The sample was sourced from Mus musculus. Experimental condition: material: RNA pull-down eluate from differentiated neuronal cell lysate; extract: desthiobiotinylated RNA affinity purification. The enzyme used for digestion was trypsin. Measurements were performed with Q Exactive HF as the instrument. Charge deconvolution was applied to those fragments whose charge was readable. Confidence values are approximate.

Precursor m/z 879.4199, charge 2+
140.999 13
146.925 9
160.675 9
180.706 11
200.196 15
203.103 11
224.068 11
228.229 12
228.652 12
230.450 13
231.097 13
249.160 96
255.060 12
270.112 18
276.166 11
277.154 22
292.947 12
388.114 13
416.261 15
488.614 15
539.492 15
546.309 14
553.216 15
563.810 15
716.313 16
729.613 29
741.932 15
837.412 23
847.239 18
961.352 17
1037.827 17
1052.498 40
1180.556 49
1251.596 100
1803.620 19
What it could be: {"YLTEAQNTYEELQR": "90%"}
Modifications: none; Molecular formula: C76H116N20O28; Protein match: DNA polymerase subunit gamma-1 (Polg, P54099); Residues: 427-440; Protein's organism: Mus musculus
Annotated peaks:
140.999 13 ?
146.925 9 ?
160.675 9 ?
180.706 11 ?
200.196 15 ?
203.103 11 internal-TE-CO
224.068 11 ?
228.229 12 ?
228.652 12 ?
230.450 13 ?
231.097 13 internal-TE
249.160 96 a(2)
255.060 12 ?
270.112 18 ?
276.166 11 ?
277.154 22 b(2)
292.947 12 ?
388.114 13 ?
416.261 15 y(3)
488.614 15 ?
539.492 15 ?
546.309 14 ?
553.216 15 ?
563.810 15 ?
716.313 16 ?
729.613 29 ?
741.932 15 ?
837.412 23 y(6)
847.239 18 ?
961.352 17 ?
1037.827 17 ?
1052.498 40 y(8)
1180.556 49 y(9)
1251.596 100 y(10)
1803.620 19 ?